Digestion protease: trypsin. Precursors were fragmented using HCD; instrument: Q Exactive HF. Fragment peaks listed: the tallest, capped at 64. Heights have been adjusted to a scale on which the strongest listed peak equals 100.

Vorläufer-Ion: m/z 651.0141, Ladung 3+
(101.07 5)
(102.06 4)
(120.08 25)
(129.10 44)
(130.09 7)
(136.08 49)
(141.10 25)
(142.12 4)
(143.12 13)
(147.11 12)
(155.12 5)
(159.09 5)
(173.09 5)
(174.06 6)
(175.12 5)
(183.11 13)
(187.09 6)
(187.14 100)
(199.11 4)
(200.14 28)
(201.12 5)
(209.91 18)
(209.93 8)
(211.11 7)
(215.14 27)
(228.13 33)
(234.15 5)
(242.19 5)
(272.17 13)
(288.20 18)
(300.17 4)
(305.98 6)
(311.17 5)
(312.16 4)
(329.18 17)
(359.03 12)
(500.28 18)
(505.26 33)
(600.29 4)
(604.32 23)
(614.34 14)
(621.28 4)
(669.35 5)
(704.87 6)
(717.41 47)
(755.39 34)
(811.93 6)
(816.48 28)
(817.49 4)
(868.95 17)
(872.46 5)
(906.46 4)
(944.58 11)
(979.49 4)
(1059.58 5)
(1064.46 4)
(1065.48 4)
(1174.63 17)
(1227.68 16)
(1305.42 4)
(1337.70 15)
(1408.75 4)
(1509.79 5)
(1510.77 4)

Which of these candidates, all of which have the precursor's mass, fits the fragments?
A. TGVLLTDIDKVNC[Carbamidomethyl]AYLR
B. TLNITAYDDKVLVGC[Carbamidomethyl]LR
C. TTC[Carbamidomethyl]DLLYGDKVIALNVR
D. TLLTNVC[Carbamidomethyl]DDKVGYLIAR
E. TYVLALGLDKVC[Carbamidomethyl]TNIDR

TLNITAYDDKVLVGC[Carbamidomethyl]LR, listed as B.

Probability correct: 99%
Assigned peaks: y1 (175.12); y2 (288.20); y4 (505.26); y5 (604.32); y6 (717.41); y7 (816.48); y8 (944.58); y9 (1059.58); y10 (1174.63); y11 (1337.70); y11++ (669.35); y12 (1408.75); y12++ (704.87); y13 (1509.79); y13++ (755.39); y14++ (811.93); y15++ (868.95); b2 (215.14); b3 (329.18); b6 (614.34); b3-H2O (311.17); b3-NH3 (312.16); a2 (187.14); internal TA (173.09); internal LN-CO (200.14); internal LN (228.13); imm Y (136.08)